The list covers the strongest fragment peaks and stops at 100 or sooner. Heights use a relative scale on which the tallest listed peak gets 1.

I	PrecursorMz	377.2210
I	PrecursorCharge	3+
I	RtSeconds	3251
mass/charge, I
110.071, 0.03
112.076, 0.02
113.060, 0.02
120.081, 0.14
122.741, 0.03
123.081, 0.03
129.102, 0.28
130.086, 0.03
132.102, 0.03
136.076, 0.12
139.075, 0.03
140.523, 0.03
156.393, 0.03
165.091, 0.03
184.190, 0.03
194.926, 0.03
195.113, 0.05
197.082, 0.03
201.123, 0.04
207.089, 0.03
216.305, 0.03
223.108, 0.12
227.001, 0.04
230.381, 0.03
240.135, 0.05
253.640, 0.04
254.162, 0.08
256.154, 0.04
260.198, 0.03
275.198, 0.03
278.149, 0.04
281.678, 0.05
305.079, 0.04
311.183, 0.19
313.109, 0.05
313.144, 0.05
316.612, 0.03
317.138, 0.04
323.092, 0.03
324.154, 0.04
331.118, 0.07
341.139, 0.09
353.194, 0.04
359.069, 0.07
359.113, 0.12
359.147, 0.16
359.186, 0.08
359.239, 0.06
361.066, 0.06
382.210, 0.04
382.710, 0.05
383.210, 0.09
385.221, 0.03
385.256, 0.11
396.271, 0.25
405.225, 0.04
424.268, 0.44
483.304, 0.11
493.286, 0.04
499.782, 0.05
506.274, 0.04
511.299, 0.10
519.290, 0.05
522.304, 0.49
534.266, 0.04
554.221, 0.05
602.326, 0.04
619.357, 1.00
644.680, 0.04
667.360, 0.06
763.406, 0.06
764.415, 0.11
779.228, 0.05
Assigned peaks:
132.102 y1
359.239 y3
522.304 y4
619.357 y5
254.162 b2
311.183 b3
424.268 b4
511.299 b5
256.154 b5^2
499.782 b9^2
602.326 y5-NH3
493.286 b5-H2O
396.271 a4
483.304 a5
201.123 int. LS
136.076 immonium Y
Top hit: RPGLSPYRAL, 99%
Mods: none; Molecular formula: C51H84N16O13; Share of listed intensity explained: 49%; Cleavages seen: 7 of 9; Taxon: Homo sapiens; Residues whose order the peaks leave open: R1-P2, R8-A9

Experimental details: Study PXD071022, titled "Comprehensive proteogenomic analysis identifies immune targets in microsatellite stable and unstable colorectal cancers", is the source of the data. Taxon: Homo sapiens. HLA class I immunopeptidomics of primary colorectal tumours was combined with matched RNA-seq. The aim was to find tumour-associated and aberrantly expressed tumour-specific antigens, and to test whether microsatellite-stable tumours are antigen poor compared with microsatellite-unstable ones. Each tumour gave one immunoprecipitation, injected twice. The sample: material: primary tumor tissue (colon); clinical group: gastrointestinal stromal tumor; extract: HLA class I peptides (W6/32 immunoprecipitation). Proteolytic digestion was not part of the sample preparation. Spectra from Orbitrap Ascend.